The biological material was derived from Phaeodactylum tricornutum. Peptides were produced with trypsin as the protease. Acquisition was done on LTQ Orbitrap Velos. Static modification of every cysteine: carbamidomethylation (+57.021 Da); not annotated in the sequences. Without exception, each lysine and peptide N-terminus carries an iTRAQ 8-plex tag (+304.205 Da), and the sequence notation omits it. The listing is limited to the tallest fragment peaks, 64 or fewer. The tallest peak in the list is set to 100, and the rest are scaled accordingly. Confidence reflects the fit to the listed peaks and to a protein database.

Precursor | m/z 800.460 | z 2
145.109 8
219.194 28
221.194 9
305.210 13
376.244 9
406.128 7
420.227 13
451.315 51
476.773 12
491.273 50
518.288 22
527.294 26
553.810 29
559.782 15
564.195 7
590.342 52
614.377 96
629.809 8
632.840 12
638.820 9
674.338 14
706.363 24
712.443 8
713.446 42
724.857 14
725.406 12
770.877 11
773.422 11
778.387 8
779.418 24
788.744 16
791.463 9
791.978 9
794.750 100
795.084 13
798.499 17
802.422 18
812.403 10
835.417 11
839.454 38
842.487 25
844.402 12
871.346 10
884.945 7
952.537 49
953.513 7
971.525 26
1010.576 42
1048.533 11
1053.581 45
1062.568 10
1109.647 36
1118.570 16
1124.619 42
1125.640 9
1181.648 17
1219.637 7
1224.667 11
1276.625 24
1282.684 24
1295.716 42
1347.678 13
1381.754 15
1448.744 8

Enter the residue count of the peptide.
It contains 9 residues.

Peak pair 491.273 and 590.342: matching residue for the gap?
Observed difference: 99.069. Matching residue: valine (V). Residue mass: 99.068.

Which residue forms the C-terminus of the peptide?
Lysine, symbol K.

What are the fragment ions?
y1 +K at 451.315 | y4 +FLS at 798.499 | y6 +PD at 1010.576 | y7 +V at 1109.647 | y8 +D at 1224.667 | b1 +A at 376.244 | b2 +D at 491.273 | b3 +V at 590.342 | b5 +PD at 802.422 | b7 +FL at 1062.568 | precursor-18^2 at 791.463 | cleaved tag at 305.210

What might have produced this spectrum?
ADVPDFLSK
Confidence: secure

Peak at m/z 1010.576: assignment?
That peak, m/z 1010.576, is y6: the last 6 residues (PDFLSK), charge 1+.

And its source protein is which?
Cell division protein FtsZ (PTTT1_LOCUS50652, A0A8J9TYS6), residues 302 to 310.

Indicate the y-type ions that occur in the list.
y1, y4, y6, y7 and y8.

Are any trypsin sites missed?
Count: 0.